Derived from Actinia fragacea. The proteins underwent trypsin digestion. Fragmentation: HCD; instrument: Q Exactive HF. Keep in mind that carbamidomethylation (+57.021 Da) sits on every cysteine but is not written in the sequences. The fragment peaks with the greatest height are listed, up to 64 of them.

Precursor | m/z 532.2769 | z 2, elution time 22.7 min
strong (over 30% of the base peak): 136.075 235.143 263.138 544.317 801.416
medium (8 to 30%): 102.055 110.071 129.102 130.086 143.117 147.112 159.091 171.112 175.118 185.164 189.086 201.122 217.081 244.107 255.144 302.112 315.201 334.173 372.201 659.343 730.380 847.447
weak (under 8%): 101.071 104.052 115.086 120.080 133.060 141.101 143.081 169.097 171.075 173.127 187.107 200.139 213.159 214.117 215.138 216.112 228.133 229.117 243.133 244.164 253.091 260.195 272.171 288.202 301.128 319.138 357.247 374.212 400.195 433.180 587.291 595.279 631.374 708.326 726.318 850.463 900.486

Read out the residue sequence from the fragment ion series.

For precursor m/z 532.2769 and charge 2+: neutral mass 1062.539 Da.

Starting from water plus a proton (19.018), the y series reads from the C-terminus:
y1 175.118: +156.100 = R
y3 374.212: +199.094 = a gap that may be A + Q (this step gives no order)
y5 544.317: +170.105 = a gap that may be A + V, or G + L/I (this step gives no order)
y6 659.343: +115.026 = D
y7 730.380: +71.037 = A
y8 801.416: +71.036 = A
y9 900.486: +99.070 = V
Beyond the last y ion, up to the whole peptide (MH+): 163.06 = Y

b series, N-terminal residue first, counted from a proton (1.007):
b2 263.138: +262.131 = a gap that may be V + Y (this step gives no order)
b3 334.173: +71.035 = A

The steps fix YVAAD<170.105><199.094>R, where a mass stands for residues that they leave open.

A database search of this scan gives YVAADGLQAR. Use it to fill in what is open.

170.105: GL, 170.106 by calculation
199.094: QA, 199.096 by calculation
Whole peptide: calculated 1062.546 Da, measured 1062.539.

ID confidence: 99%
Fragment ions:
Q immonium	101.071
int(AA-CO)	115.086
Y immonium	136.075
int(AA)	143.081
int(VA-CO)	143.117
int(VA)	171.112
y1	175.118
a2	235.143
b2	263.138
b3	334.173
y3	374.212
y5	544.317
y6	659.343
y7	730.380
y8	801.416
y9	900.486